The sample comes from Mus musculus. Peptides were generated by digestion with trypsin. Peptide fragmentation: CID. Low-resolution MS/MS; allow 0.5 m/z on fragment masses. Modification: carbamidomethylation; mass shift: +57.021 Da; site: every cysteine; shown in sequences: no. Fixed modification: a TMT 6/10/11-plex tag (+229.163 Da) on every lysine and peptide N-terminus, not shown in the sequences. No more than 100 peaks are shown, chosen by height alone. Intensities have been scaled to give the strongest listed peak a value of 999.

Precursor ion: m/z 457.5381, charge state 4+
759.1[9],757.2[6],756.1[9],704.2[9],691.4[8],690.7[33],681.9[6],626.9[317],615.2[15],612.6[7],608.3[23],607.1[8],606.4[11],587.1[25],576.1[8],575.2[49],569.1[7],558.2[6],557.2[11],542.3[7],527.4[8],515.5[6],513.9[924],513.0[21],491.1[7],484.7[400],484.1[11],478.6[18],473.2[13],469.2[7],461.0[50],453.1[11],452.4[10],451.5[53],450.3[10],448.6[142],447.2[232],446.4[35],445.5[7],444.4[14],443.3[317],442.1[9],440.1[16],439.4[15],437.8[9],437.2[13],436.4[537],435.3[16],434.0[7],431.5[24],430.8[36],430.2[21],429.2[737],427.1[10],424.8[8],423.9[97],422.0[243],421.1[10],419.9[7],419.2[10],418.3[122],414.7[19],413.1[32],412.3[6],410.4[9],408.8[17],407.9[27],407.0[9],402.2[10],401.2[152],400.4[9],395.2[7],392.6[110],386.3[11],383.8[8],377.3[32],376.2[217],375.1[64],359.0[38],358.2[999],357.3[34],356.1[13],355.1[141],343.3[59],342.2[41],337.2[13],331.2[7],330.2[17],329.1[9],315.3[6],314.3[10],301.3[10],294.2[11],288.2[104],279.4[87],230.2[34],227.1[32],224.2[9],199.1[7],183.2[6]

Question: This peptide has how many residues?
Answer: Its length is 11 residues.

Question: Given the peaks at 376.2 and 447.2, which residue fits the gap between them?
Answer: The gap comes to 71.0. The residue that fits is alanine (A), residue mass 71.0.

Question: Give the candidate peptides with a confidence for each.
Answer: KPSAALPEQAK, 98%

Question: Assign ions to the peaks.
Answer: 288.2 y3^2 | 358.2 y1-18 | 376.2 y1 | 377.3 y1 M+1 | 392.6 y5-18^2 or y5-17^2 | 401.2 y5^2 | 422.0 b4^2 | 429.2 y2-18 | 447.2 y2 | 513.9 b6^2 | 575.2 y3 | 576.1 y3 M+1 | 626.9 b8^2 | 690.7 b9^2

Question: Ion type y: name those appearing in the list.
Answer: y1, y2, y3 and y5.

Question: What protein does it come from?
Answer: Protein piccolo (Pclo, Q9QYX7), residues 679 to 689.

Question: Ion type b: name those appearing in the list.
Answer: b4, b6, b8 and b9.